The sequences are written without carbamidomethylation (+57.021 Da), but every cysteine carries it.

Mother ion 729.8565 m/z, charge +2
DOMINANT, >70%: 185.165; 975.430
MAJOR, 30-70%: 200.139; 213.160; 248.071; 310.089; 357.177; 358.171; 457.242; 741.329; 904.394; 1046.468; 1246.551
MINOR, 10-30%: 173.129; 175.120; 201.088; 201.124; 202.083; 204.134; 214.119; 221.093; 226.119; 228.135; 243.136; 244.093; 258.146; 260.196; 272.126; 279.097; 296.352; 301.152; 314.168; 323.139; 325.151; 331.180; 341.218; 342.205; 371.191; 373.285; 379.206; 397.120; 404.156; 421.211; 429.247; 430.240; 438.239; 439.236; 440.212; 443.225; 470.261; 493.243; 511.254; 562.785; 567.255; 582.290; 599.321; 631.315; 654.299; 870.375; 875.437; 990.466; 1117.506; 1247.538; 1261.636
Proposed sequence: VLEAAAYSSGMTMK 0.99
Molecular formula: C62H103N15O21S2 | Precursor mass error: +6.2 ppm | Bonds covered: 8 of 13 | Neutral mass: 1457.698 Da
Ions assigned:
379.206: y3
654.299: y6
741.329: y7
904.394: y8
975.430: y9
1046.468: y10
1117.506: y11
1246.551: y12
213.160: b2
342.205: b3
185.165: a2
214.119: AAA internal
272.126: EAA internal

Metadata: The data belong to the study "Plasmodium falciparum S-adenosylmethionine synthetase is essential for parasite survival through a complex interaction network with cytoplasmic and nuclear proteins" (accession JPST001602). Conditions of this sample: organism: Plasmodium falciparum; strain: NF54; extract: streptavidin pull-down of biotinylated proteins; method: nanoLC-MS/MS Orbitrap Exploris 480 DDA positive mode. Protease used: trypsin. Fragmentation type: HCD.